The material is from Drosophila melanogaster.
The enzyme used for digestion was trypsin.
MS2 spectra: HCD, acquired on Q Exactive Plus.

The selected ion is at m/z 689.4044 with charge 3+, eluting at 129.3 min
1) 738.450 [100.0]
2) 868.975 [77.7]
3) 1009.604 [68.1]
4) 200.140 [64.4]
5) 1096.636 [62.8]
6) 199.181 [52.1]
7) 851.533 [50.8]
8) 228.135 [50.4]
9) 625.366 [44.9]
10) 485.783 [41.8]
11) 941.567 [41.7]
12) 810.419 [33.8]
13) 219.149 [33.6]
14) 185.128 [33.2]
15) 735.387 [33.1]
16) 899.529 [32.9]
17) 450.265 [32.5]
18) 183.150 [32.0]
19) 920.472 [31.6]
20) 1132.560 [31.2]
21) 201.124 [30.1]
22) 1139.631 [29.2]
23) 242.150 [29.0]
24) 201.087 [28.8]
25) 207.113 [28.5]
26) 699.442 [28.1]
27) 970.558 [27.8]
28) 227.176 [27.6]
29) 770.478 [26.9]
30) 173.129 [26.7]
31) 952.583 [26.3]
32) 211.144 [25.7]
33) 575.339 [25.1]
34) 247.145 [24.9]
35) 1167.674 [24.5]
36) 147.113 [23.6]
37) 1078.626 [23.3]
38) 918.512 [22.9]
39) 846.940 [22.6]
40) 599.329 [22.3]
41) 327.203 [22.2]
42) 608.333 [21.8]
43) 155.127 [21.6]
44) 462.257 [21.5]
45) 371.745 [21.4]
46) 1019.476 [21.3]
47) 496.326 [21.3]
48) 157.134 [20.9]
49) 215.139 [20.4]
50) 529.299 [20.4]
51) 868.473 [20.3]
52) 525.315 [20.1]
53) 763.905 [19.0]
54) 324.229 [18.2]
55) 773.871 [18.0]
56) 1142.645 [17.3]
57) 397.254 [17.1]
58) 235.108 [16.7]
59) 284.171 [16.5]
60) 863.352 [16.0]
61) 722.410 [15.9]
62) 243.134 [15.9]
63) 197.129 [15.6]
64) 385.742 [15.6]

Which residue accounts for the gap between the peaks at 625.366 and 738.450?
For a gap of 113.084, the match is leucine or isoleucine (L/I), with residue mass 113.084.

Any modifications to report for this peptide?
Yes, report a heavy SILAC label on K2 and a heavy SILAC label on K20.

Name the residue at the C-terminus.
Lysine (K)

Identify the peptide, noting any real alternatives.
AK(+8.01)HLGAIAEASGTLLEVLEK(+8.01), near certain, 99%

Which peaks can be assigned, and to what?
155.127 y1; 284.171 y2; 397.254 y3; 496.326 y4; 625.366 y5; 738.450 y6; 851.533 y7; 952.583 y8; 1009.604 y9; 1096.636 y10; 1167.674 y11; 699.442 b7; 770.478 b8; 385.742 b8++; 899.529 b9; 450.265 b9++; 970.558 b10; 485.783 b10++; 529.299 b11++; 608.333 b13++; 1078.626 y10-H2O; 575.339 y11-H2O++; 327.203 b3-H2O; 599.329 b13-H2O++; 157.134 int. AI-CO; 185.128 int. AI; 197.129 int. TL-H2O; 199.181 int. LL-CO; 201.087 int. AE; 215.139 int. TL; 227.176 int. LL; 242.150 int. LGA; 243.134 int. LE

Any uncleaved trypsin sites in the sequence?
Count: 0.

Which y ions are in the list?
y1, y2, y3, y4, y5, y6, y7, y8, y9, y10 and y11.